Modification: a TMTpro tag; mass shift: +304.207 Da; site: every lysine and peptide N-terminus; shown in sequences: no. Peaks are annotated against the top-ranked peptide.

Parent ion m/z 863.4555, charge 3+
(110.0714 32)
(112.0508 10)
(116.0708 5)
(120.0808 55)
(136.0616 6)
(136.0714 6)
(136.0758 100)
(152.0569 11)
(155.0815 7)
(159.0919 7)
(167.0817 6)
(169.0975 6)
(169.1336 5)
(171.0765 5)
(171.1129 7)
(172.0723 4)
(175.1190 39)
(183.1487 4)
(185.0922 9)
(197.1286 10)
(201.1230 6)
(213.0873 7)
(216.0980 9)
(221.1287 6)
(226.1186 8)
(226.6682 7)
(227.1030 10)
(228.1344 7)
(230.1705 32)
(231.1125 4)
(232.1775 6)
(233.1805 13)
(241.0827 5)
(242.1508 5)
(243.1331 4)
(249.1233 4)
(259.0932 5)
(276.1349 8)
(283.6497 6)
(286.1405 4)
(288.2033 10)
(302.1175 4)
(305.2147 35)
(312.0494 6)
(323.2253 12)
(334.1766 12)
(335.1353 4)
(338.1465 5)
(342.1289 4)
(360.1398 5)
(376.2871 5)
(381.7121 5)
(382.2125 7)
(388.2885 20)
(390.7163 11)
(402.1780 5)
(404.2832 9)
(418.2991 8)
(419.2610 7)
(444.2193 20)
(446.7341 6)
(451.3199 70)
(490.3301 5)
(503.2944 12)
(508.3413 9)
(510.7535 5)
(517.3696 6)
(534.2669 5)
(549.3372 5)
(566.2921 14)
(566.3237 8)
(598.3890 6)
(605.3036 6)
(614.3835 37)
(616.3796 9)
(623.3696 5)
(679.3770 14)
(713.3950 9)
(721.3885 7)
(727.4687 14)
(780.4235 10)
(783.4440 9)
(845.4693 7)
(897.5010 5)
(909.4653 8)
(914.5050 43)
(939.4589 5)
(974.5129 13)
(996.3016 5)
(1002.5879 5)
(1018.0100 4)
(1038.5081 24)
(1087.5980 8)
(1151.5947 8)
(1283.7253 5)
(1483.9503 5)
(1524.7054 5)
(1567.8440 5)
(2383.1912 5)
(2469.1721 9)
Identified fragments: 451.3199 y1 +K, 614.3835 y2 +Y, 727.4687 y3 +L, 1002.5879 y5 +FQ, 419.2610 b1 +N, 566.2921 b2 +M(ox), 679.3770 b3 +L, 780.4235 b4 +T, 909.4653 b5 +E, 1038.5081 b6 +E, 1151.5947 b7 +L, 845.4693 b5-64, 974.5129 b6-64, 1087.5980 b7-64, 334.1766 internal LYG, 335.1353 internal YGN, 342.1289 internal TEE-18, 360.1398 internal TEE, 120.0808 imm(F), 136.0758 imm(Y), 305.2147 tag ion
Peptide matches:
  NM(ox)LTEELYGNTFQLYK: very high
Monoisotopic mass: 2587.3489 Da | Share of listed intensity explained: 40% | Backbone bonds with an ion: 11 of 15 | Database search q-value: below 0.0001 | Protein match: Pumilio homolog 3 (PUM3, Q15397) | Location: 269-284 | Protein's organism: Homo sapiens | Observed mass: 2587.345 Da | Stretches of unproven order: Y8-T11, F12-Q13

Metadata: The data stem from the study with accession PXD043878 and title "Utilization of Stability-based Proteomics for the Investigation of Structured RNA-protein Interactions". Sample organism: Homo sapiens. The sample: strain: LNCaP; material: nuclear lysate. The protein sample was treated with trypsin for digestion. Run on Orbitrap Exploris 480, fragmented with HCD.